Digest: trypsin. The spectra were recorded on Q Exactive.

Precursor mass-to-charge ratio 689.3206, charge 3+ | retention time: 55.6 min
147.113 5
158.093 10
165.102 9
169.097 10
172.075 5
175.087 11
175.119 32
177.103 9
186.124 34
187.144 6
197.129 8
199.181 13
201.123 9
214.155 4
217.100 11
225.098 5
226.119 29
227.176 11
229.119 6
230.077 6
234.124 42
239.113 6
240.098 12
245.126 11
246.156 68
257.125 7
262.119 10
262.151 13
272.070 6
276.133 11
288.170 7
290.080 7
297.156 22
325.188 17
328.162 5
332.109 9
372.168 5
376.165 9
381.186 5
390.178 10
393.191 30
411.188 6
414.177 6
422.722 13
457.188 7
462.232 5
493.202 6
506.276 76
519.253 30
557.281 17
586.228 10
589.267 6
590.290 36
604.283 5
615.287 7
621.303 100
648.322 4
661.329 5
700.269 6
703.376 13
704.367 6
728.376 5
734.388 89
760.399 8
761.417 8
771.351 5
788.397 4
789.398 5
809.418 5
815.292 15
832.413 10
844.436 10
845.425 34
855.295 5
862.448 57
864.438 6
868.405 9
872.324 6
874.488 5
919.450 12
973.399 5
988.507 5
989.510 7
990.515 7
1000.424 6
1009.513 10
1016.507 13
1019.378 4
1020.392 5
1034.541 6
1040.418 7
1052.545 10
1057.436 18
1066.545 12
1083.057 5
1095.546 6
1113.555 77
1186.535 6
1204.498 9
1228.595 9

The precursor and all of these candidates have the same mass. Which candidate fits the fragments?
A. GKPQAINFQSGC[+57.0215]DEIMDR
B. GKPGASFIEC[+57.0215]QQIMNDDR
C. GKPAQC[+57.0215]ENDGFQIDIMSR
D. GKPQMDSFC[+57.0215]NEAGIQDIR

GKPAQC[+57.0215]ENDGFQIDIMSR, labeled C.

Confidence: very high
Fragment ions: {"621.303": "y(5)", "734.388": "y(6)", "506.276": "y(4)", "862.448": "y(7)", "845.425": "y(7)-17", "186.124": "b(2)", "175.119": "y(1)", "393.191": "y(3)", "297.156": "int PAQ", "1057.436": "b(10)", "422.722": "y(7)-18^2", "262.151": "y(2)", "1066.545": "y(9)", "276.133": "int FQ", "245.126": "y(2)-17", "1009.513": "y(8)", "586.228": "int PAQC[+57.0215]E", "169.097": "b(2)-17", "158.093": "y(1)-17", "844.436": "y(7)-18", "1204.498": "b(11)", "201.123": "int ID-28", "376.165": "y(3)-17", "457.188": "int PAQC[+57.0215]", "290.080": "int C[+57.0215]E", "1040.418": "b(10)-17", "229.119": "int ID", "700.269": "int PAQC[+57.0215]EN", "272.070": "int C[+57.0215]E-18", "1000.424": "b(9)", "230.077": "int ND", "771.351": "b(7)", "604.283": "y(5)-17"}